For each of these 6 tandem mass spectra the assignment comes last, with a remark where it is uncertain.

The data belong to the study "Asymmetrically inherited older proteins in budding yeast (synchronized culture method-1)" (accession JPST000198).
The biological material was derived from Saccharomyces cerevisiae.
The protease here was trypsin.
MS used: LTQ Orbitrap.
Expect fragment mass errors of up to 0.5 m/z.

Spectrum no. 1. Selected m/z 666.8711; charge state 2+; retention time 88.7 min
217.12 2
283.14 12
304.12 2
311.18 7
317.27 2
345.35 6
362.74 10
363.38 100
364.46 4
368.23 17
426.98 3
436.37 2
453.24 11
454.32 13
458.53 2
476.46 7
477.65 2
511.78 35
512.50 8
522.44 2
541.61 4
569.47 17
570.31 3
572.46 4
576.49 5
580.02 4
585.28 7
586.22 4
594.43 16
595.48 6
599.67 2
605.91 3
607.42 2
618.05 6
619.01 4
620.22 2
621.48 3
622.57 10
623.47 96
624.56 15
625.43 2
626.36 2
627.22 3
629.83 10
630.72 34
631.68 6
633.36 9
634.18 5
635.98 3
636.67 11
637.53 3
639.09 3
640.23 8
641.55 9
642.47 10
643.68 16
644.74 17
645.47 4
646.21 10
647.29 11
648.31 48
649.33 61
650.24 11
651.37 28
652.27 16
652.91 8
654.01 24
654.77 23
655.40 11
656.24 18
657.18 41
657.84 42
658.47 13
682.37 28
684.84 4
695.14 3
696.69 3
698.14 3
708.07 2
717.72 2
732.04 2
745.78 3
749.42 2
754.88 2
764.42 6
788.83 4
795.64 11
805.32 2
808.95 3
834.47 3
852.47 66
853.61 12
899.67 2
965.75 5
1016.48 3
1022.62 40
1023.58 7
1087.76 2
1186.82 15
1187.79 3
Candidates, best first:
1) YFGLGLLDHAVK 99%
Labelled peaks: 283.14 a2, 311.18 b2, 317.27 y3, 368.23 b3, 436.37 y4-H2O, 453.24 a4, 454.32 y4, 511.78 y10++, 569.47 y5, 570.31 y5 13C, 633.36 b6-H2O, 634.18 b6-H2O 13C, 651.37 b6, 652.27 b6 13C, 657.84 prec-H2O++, 682.37 y6, 764.42 b7, 795.64 y7, 834.47 y8-H2O, 852.47 y8, 853.61 y8 13C, 965.75 y9, 1016.48 b9, 1022.62 y10, 1023.58 y10 13C

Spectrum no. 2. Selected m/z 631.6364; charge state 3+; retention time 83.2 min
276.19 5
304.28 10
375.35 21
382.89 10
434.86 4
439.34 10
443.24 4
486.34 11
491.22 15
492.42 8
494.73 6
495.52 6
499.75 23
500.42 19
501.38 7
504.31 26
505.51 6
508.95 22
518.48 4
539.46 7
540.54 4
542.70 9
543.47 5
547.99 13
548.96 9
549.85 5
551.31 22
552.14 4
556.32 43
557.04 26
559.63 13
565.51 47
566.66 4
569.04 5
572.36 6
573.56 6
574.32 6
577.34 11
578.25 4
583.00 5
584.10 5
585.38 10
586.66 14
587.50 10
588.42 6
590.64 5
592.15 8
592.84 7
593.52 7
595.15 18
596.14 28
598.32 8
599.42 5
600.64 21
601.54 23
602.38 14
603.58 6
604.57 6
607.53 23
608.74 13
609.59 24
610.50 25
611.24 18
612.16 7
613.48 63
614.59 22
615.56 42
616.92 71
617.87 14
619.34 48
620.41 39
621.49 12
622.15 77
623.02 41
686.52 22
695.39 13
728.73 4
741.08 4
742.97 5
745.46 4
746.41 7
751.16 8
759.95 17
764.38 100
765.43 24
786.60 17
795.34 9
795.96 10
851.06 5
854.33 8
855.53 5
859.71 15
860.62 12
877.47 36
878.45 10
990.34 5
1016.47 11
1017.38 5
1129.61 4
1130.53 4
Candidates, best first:
1) FQHQGFGTLLMEEAER 99%
Labelled peaks: 276.19 b2, 304.28 y2, 375.35 y3, 382.89 y6++, 439.34 y7++, 486.34 y4-H2O, 504.31 y4, 505.51 y4 13C, 508.95 b9++, 556.32 b10-H2O++, 565.51 b10++, 598.32 b5, 622.15 b11-H2O++, 686.52 b12-H2O++, 695.39 b12++, 741.08 y13++, 745.46 b6, 746.41 y6-H2O, 759.95 b13++, 764.38 y6, 765.43 y6 13C, 786.60 b14-H2O++, 795.34 b14++, 877.47 y7, 878.45 y7 13C, 1016.47 b9, 1017.38 b9 13C, 1129.61 b10

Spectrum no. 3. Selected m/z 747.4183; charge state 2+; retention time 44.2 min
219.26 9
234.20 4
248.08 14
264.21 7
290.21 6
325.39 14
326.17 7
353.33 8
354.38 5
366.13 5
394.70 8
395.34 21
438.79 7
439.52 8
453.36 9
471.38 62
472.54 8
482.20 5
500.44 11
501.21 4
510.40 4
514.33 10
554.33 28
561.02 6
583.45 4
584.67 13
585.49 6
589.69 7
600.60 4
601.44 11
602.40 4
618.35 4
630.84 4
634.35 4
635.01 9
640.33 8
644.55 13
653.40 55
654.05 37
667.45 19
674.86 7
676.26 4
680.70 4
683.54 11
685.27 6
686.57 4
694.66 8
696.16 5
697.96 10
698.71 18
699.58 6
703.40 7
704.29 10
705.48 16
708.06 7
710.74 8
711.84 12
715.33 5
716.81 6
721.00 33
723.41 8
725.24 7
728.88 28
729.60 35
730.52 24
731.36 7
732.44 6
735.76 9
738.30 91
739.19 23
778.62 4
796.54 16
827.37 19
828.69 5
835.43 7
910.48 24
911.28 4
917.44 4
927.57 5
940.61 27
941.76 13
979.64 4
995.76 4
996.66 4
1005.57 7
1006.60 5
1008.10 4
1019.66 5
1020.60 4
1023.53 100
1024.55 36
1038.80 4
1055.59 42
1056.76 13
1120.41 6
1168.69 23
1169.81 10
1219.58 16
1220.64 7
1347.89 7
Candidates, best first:
1) STHLDLENIPVKK 99%
Labelled peaks: 326.17 b3, 453.36 y4-H2O, 471.38 y4, 472.54 y4 13C, 554.33 b5, 644.55 y11-H2O++, 653.40 y11++, 667.45 b6, 738.30 prec-H2O++, 796.54 b7, 910.48 b8, 940.61 y8, 941.76 y8 13C, 1005.57 b9-H2O, 1023.53 b9, 1024.55 b9 13C, 1055.59 y9, 1056.76 y9 13C, 1168.69 y10, 1169.81 y10 13C, 1219.58 b11, 1220.64 b11 13C, 1347.89 b12

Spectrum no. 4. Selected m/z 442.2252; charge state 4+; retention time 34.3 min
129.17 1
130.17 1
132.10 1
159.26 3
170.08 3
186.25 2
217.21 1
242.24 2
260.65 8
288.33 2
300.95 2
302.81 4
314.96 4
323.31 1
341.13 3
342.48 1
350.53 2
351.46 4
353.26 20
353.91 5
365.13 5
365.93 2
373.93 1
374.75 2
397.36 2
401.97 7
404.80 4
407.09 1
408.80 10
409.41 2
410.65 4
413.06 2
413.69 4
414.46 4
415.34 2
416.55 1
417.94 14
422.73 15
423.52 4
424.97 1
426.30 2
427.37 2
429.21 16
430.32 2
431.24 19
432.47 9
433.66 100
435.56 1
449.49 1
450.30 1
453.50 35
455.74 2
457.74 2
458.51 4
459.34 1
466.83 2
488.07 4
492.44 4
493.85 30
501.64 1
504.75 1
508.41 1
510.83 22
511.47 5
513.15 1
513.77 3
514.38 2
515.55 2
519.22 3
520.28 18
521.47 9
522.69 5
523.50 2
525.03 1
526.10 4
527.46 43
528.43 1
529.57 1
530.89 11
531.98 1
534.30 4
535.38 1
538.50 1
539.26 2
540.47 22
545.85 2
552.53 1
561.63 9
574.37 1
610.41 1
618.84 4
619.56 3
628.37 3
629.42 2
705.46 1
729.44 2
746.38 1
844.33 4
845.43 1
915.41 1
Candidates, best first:
1) NTNSNLFNGWIEKTK 50%
Labelled peaks: 159.26 immonium W, 422.73 y7-NH3++ or y7-H2O++, 431.24 y7++, 453.50 b8++, 561.63 y9++

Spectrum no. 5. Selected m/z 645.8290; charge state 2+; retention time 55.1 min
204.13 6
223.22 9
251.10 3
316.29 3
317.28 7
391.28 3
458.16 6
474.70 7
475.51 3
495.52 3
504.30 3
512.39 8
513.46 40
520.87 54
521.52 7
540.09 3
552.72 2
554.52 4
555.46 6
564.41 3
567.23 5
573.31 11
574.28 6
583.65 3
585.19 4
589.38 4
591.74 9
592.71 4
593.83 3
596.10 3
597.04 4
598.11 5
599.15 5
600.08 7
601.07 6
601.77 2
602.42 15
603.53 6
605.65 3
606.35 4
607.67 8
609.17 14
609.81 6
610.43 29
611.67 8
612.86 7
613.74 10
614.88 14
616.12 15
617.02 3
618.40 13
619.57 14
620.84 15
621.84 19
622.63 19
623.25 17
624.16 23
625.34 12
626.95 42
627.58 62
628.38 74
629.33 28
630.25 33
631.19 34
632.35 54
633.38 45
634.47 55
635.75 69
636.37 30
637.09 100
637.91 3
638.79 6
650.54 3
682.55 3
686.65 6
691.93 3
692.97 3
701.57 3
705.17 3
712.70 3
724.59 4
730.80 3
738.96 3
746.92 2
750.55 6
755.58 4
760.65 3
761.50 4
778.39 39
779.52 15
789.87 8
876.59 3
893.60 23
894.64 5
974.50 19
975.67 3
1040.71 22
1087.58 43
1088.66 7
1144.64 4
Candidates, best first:
1) SYFNEHPVIGK 99%
Labelled peaks: 204.13 y2, 223.22 a2, 251.10 b2, 317.28 y3, 512.39 b4, 513.46 y5, 520.87 y9++, 602.42 y10++, 623.25 b5-H2O, 637.09 prec-H2O++, 650.54 y6, 778.39 b6, 779.52 y7, 876.59 y8-NH3, 893.60 y8, 894.64 y8 13C, 974.50 b8, 975.67 b8 13C, 1040.71 y9, 1087.58 b9, 1088.66 b9 13C, 1144.64 b10

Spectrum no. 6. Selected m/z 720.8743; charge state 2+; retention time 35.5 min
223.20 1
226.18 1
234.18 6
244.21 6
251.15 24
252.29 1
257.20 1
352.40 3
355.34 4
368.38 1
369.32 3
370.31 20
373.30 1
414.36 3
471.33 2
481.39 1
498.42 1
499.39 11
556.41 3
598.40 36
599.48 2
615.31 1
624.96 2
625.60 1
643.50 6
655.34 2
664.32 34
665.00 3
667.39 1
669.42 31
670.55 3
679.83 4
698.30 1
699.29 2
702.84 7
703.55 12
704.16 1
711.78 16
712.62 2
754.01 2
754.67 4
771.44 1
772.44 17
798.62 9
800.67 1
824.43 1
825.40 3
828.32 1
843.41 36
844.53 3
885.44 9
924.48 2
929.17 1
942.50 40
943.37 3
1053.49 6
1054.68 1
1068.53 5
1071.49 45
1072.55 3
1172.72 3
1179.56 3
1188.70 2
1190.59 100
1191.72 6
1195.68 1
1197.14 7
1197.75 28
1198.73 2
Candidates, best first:
1) KKLELGAYSEM[Oxidation]R 60%
2) KKLEGLAYSEM[Oxidation]R 10%
These differ by one swap of neighbours.
Labelled peaks (first sequence): 352.40 b3-H2O, 370.31 b3, 499.39 b4, 669.42 b6, 670.55 b6 13C, 711.78 prec-H2O++, 772.44 y6, 885.44 b8-H2O, 924.48 y8-H2O, 942.50 y8, 943.37 y8 13C, 1053.49 y9-H2O, 1054.68 y9-H2O 13C, 1071.49 y9, 1072.55 y9 13C